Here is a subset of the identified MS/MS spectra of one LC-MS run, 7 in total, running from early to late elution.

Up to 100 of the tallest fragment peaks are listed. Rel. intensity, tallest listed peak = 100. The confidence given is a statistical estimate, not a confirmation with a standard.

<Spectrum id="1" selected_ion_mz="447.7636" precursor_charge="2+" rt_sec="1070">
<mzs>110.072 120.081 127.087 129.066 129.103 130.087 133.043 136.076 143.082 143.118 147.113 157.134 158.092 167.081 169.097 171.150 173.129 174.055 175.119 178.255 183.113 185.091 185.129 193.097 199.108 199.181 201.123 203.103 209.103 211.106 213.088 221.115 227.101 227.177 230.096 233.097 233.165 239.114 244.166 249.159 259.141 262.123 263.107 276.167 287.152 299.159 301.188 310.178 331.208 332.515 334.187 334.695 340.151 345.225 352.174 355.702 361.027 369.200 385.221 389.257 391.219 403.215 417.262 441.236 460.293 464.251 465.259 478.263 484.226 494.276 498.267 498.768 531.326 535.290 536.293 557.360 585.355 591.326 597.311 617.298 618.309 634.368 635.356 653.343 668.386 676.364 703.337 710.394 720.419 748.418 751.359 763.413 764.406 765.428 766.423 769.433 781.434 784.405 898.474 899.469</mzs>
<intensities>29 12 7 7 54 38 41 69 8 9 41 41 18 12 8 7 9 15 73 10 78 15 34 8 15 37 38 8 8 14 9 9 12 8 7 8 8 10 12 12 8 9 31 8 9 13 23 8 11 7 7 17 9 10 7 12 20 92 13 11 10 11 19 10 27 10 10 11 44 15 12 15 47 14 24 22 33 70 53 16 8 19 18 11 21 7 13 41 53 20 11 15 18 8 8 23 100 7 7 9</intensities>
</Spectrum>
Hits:
1. IAIIDHGR - high
Fragment ions:
ion	m/z
y1	175.119
y3	369.200
y4	484.226
y5	597.311
y5 2+	299.159
y6	710.394
y6 2+	355.702
y7	781.434
y7 2+	391.219
b2	185.129
y1-NH3	158.092
y3-NH3	352.174
y7-NH3	764.406
a2	157.134
imm(H)	110.072
Another precursor seems to contribute: EVDPETHAAITR [z=3] - y2 276.167, y5 531.326, y6 668.386, y7 769.433, y8 898.474

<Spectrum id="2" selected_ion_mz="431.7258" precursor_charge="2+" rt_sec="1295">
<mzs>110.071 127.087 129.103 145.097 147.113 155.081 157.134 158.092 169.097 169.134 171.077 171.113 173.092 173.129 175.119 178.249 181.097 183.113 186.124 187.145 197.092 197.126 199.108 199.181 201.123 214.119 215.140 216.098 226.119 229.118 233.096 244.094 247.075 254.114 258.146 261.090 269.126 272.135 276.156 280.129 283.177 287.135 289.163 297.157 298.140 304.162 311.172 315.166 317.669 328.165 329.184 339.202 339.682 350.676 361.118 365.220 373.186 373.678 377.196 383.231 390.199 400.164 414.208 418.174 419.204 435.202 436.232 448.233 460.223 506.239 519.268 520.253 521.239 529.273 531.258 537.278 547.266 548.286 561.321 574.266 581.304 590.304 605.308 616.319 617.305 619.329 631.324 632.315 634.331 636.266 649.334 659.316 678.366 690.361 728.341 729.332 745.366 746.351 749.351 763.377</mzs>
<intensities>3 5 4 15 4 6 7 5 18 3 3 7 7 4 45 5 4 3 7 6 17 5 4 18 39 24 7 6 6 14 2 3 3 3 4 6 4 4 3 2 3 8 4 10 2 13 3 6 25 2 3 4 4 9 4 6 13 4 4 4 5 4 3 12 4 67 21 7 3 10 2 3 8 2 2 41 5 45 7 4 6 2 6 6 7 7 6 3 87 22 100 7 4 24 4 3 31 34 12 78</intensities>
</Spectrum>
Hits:
1. VNTLMER - fairly high
Fragment ions:
ion	m/z
y1	175.119
y2	304.162
y3	435.202
y4	548.286
y5	649.334
y6	763.377
b2	214.119
b3	315.166
y1-NH3	158.092
y2-NH3	287.135
y3-NH3	418.174
y4-NH3	531.258
y5-H2O	631.324
y6-H2O	745.366
y6-NH3	746.351
y6-H2O 2+	373.186
y6-NH3 2+	373.678
b2-NH3	197.092
b3-H2O	297.157
b3-NH3	298.140
a2	186.124
internal TL-CO	187.145
internal TL-H2O	197.126
internal TL	215.140
internal NT	216.098
internal ME-CO	233.096
internal ME	261.090
internal NTL-H2O	311.172
internal NTL	329.184
internal NTLM	460.223

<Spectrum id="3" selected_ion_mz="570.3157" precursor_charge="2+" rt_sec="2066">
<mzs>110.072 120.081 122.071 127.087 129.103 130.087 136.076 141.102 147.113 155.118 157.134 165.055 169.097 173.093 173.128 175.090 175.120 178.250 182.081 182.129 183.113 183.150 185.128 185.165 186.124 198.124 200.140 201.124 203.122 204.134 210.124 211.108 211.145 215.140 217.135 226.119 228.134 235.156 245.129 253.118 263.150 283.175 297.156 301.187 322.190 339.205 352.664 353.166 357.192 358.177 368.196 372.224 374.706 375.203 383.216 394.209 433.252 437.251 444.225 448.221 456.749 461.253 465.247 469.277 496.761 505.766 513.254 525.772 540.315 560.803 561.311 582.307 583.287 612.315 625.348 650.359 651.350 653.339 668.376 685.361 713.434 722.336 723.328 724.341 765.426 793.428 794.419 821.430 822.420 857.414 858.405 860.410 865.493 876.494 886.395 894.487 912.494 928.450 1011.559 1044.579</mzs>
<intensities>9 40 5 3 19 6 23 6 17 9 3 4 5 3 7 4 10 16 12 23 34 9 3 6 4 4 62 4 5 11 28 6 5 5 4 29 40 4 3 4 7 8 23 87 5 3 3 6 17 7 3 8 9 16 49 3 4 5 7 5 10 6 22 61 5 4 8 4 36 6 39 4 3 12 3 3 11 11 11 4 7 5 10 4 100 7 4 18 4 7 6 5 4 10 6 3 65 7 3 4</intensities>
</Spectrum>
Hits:
1. QVFPQAPAPGK - high
Fragment ions:
ion	m/z
y1	147.113
y2	204.134
y3	301.187
y4	372.224
y5	469.277
y6	540.315
y7	668.376
y8	765.426
y8 2+	383.216
y9	912.494
y9 2+	456.749
y10	1011.559
b2	228.134
b3	375.203
y1-H2O	129.103
y1-NH3	130.087
y2-H2O	186.124
y3-H2O	283.175
y7-NH3	651.350
y8-NH3 2+	374.706
b2-H2O	210.124
b2-NH3	211.108
b3-H2O	357.192
b3-NH3	358.177
b5-H2O	582.307
b5-NH3	583.287
b6-H2O	653.339
b8-H2O	821.430
b8-NH3	822.420
a2	200.140
parent-H2O 2+	561.311
internal AP-CO	141.102
internal AP	169.097
internal PQ-CO	198.124
internal FP-CO	217.135
internal PQ	226.119
internal FP	245.129
internal PQA	297.156
internal PQAP	394.209
internal FPQA	444.225
internal PQAPA	465.247
imm(F)	120.081

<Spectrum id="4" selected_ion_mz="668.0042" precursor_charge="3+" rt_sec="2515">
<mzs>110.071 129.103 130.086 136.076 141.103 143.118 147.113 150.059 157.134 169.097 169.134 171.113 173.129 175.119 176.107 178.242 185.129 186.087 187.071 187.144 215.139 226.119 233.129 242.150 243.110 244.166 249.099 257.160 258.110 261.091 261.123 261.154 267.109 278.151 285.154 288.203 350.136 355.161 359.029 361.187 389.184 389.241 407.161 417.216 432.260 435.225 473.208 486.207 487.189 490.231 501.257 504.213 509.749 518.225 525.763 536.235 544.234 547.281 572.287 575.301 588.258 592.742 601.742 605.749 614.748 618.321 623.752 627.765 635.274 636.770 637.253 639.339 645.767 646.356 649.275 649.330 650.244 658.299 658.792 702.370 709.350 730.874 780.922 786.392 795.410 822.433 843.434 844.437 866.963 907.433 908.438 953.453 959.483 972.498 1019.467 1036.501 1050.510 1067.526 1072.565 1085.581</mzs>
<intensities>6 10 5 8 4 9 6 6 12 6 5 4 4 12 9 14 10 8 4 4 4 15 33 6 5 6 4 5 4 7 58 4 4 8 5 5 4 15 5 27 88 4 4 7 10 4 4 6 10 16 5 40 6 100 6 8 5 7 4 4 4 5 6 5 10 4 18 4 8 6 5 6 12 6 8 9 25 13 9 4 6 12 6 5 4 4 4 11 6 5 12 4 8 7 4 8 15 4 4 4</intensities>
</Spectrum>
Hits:
1. GLNQEGPAYIHIHAPC(+57.02)PK - fairly high
Fragment ions:
ion	m/z
y1	147.113
y2	244.166
y4	501.257
y5	572.287
y6	709.350
y7	822.433
y8	959.483
y9	1072.565
y10 2+	618.321
y12 2+	702.370
y13 2+	730.874
y14 2+	795.410
b2	171.113
b3	285.154
y1-H2O	129.103
y1-NH3	130.086
y14-H2O 2+	786.392
y16-H2O 2+	907.433
a2	143.118
a3	257.160
imm(H)	110.071
imm(Y)	136.076

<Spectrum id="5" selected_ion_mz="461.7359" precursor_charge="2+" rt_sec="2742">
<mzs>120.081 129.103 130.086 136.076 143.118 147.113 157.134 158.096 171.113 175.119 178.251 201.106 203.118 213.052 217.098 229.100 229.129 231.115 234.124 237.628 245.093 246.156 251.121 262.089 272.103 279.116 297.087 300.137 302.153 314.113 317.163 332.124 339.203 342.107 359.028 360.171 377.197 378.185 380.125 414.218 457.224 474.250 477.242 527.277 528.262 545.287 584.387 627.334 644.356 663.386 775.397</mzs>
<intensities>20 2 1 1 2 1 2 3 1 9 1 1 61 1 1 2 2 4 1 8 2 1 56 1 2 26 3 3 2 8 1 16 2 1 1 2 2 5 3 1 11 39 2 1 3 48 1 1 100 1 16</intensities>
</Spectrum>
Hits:
1. FMVAPMAR - high
Fragment ions:
ion	m/z
y1	175.119
y2	246.156
y3	377.197
y4	474.250
y4 2+	237.628
y5	545.287
y6	644.356
y7	775.397
b2	279.116
b3	378.185
y2-NH3	229.129
y4-NH3	457.224
y6-NH3	627.334
b3-H2O	360.171
b5-H2O	528.262
a2	251.121
internal VA-CO	143.118
internal VA	171.113
internal PM-CO	201.106
internal PM	229.100
internal MV	231.115
internal APM	300.137
internal MVA	302.153
imm(F)	120.081

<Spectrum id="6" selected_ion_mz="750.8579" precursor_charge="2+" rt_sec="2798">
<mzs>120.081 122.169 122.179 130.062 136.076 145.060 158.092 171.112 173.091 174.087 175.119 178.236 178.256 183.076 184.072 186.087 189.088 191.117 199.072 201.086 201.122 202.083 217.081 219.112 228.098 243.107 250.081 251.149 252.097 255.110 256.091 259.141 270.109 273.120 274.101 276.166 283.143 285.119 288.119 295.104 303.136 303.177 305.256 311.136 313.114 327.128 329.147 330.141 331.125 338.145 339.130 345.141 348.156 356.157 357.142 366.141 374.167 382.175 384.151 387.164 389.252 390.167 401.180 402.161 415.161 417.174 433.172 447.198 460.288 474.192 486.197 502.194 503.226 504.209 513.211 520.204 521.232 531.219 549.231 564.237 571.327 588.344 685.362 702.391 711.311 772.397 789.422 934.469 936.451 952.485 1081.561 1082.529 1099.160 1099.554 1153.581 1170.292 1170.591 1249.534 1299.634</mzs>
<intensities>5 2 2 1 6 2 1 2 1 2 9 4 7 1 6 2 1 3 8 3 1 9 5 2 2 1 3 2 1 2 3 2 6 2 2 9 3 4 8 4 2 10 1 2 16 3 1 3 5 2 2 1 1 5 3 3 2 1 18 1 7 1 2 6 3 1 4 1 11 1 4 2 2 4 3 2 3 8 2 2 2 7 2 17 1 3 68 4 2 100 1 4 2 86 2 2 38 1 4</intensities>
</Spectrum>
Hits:
1. GGSEAFYSNQALTR - high
Fragment ions:
ion	m/z
y1	175.119
y2	276.166
y3	389.252
y4	460.288
y5	588.344
y6	702.391
y7	789.422
y8	952.485
y9	1099.554
y10	1170.591
y11	1299.634
b3	202.083
b4	331.125
b5	402.161
b6	549.231
y1-NH3	158.092
y2-NH3	259.141
y6-NH3	685.362
y7-NH3	772.397
y8-H2O	934.469
y9-NH3	1082.529
b3-H2O	184.072
b4-H2O	313.114
b5-H2O	384.151
b6-H2O	531.219
a3	174.087
a5	374.167
a6	521.232
internal GS	145.060
internal EA-CO	173.091
internal EA-H2O	183.076
internal SE-CO	189.088
internal AF-CO	191.117
internal SE-H2O	199.072
internal EA	201.086
internal SE	217.081
internal AF	219.112
internal NQ	243.107
internal SEA-H2O	270.109
internal SEA	288.119
internal SNQ	330.141
internal GSEA	345.141
internal EAF	348.156
internal AFY	382.175
internal SNQA	401.180
imm(F)	120.081
imm(Y)	136.076

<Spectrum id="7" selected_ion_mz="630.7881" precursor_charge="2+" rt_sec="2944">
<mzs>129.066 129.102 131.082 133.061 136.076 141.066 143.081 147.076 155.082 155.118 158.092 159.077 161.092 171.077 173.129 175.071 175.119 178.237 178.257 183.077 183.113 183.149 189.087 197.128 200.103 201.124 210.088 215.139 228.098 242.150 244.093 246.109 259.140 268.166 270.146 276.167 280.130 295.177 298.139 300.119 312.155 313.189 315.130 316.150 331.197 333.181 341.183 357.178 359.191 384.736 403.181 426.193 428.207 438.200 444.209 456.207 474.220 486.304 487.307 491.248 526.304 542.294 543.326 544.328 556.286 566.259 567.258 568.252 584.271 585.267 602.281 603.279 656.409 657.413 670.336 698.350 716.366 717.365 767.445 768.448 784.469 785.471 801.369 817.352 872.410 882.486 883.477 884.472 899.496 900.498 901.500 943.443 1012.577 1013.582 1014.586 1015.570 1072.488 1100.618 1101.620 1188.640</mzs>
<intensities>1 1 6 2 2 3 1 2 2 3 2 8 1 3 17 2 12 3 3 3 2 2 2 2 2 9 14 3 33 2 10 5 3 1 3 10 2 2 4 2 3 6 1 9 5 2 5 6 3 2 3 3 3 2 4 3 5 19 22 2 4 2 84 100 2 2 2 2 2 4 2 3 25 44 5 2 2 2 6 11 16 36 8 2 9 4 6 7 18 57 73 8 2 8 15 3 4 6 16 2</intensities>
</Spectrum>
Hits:
1. STEAAMNFAYR - fairly high
Fragment ions:
ion	m/z
y1	175.119
y4	556.286
y5	670.336
y6	801.369
y7	872.410
y8	943.443
y9	1072.488
b2	189.087
y1-NH3	158.092
b2-H2O	171.077
b3-H2O	300.119
a2	161.092
imm(Y)	136.076

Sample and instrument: Organism: Moorella thermoacetica ATCC 39073. Sample conditions: strain: ATCC 39073. Protein digestion was performed with trypsin. Acquisition details: instrument Orbitrap Fusion Lumos, fragmentation HCD.